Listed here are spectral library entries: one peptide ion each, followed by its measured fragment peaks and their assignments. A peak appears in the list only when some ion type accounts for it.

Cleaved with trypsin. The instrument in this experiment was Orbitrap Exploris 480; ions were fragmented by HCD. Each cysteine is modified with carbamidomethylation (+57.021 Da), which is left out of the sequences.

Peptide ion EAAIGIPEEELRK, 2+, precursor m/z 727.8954
(129.102 5)[y1-H2O]  (143.118 6)[int(IG-CO)]  (147.113 3)[y1]  (171.113 8)[int(IG)]  (173.092 4)[a2]
(201.087 10)[b2]  (242.149 3)[int(AIG)]  (254.113 5)[b3-H2O]  (272.124 26)[b3]  (367.197 4)[b4-H2O]
(414.235 7)[a5]  (424.219 11)[b5-H2O]  (442.229 23)[b5]  (450.743 10)[y7++]  (527.319 5)[a6]
(555.313 5)[b6]  (592.339 4)[y10++]  (718.890 4)[parent-H2O++]  (719.392 4)[parent-H2O++ isotope]  (900.478 100)[y7]
(1013.563 7)[y8]  (1070.583 40)[y9]  (1183.669 6)[y10]
How sure: very strong

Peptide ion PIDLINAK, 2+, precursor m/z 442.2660
(129.102 46)[y1-H2O]  (130.086 18)[y1-NH3]  (147.113 33)[y1]  (183.149 100)[a2]  (201.125 9)[y2-NH3]
(211.144 19)[b2]  (326.170 15)[b3]  (332.193 27)[y3]  (445.280 10)[y4]  (558.366 10)[y5]
(673.388 84)[y6]  (786.471 36)[y7]
How sure: very strong